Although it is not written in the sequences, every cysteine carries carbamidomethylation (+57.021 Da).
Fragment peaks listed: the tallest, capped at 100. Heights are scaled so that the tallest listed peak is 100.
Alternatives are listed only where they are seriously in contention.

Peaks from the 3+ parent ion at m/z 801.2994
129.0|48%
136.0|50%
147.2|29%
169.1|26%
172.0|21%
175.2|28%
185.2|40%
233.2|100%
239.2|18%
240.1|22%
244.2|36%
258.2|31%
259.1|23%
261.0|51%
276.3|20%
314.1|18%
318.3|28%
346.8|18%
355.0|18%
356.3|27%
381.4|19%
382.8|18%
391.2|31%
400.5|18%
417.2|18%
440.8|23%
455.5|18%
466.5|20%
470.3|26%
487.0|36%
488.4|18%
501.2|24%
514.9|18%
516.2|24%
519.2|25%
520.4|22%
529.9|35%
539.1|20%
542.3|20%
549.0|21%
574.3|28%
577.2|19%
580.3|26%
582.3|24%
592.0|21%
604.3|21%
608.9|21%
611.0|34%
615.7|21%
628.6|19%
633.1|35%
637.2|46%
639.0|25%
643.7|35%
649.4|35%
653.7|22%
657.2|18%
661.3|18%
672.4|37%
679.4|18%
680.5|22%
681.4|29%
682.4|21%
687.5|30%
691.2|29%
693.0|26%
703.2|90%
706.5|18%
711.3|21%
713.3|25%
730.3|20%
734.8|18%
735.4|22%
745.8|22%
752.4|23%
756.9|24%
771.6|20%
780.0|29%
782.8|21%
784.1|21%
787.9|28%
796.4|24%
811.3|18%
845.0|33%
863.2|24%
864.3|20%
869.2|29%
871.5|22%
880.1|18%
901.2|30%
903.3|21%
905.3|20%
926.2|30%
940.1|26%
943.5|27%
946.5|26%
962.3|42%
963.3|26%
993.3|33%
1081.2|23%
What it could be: {"M(ox)IGVLNNSS(ph)ESDEEES(ph)NDEK": "50%", "M(ox)IGVLNNSSES(ph)DEEES(ph)NDEK": "30%", "M(ox)IGVLNNS(ph)SESDEEES(ph)NDEK": "15%"}
Too few site-determining ions to place the modification firmly.
Protein's organism: Saccharomyces cerevisiae
Measured neutral mass: 2400.876 Da
Identified fragments, assuming the first: 129.0: y1-H2O | 147.2: y1 | 233.2: a2 | 261.0: b2 | 391.2: y3 | 417.2: b4 | 672.4: b12++ | 703.2: y6-H3PO4 | 730.3: y12-H3PO4++ or a7 | 752.4: b14-H3PO4++ | 993.3: y16++

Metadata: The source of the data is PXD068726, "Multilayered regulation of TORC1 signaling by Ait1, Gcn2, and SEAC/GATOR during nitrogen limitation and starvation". The sample analysed here came from Saccharomyces cerevisiae. Cleavage enzyme: trypsin. Spectra from Orbitrap Fusion Lumos. The fragment scans are low resolution (about ±0.5 m/z).